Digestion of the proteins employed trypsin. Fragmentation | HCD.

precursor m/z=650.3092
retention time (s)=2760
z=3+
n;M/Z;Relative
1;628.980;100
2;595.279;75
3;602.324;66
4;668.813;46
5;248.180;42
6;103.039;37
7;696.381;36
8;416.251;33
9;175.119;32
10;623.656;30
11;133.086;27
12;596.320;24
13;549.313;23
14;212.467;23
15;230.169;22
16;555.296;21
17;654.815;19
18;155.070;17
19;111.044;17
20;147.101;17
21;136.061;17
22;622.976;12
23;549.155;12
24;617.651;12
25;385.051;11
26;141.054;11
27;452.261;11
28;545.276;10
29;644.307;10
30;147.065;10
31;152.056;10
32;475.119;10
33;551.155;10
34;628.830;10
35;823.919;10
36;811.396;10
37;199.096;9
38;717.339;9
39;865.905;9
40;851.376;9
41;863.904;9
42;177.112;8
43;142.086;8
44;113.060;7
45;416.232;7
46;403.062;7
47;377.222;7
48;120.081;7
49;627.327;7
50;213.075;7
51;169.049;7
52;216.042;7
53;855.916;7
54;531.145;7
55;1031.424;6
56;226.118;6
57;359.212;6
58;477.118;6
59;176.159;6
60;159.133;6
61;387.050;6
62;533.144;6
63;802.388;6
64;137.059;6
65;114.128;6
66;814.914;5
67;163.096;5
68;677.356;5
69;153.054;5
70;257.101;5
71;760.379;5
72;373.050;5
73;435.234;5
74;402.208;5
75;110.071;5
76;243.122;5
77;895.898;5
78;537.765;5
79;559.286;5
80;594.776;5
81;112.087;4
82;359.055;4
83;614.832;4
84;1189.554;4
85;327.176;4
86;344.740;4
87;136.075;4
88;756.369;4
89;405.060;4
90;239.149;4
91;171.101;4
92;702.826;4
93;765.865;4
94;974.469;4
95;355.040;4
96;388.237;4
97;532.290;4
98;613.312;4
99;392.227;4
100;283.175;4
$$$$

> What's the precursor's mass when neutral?
Multiplying (m/z − 1.00728) by 3 gives a neutral mass of 1947.906 Da.

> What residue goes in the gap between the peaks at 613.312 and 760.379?
Here the gap is 147.067, a match for phenylalanine (F) with its residue mass of 147.068.

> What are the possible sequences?
(tmt)-EK(tmt)DY(ph)DFPPPM(ox)R, probability 0.90

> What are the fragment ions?
628.98 = p-CH4SO^3, 595.28 = b5^2, 668.81 = b6^2, 696.38 = y6-CH4SO, 416.25 = b3^2, 175.12 = y1, 549.31 = y5-CH4SO, 230.17 = tag ion, 617.65 = p-H3PO4^3, 452.26 = y4-CH4SO, 644.31 = p-H2O^3, 717.34 = b7^2, 120.08 = immonium F, 216.04 = immonium Y(ph), 359.21 = b1, 760.38 = y6, 537.77 = b4^2, 112.09 = immonium R-NH3, 1189.55 = b5, 136.08 = immonium Y, 765.87 = b8^2, 613.31 = y5

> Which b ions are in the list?
b1, b3, b4, b5, b6, b7 and b8.

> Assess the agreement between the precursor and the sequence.
That is an error of -7.7 ppm, since the calculated m/z is 650.3142.

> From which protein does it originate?
Enhancer of filamentation 1 (NEDD9, Q14511), residues 238 to 248.

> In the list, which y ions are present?
y1, y5 and y6.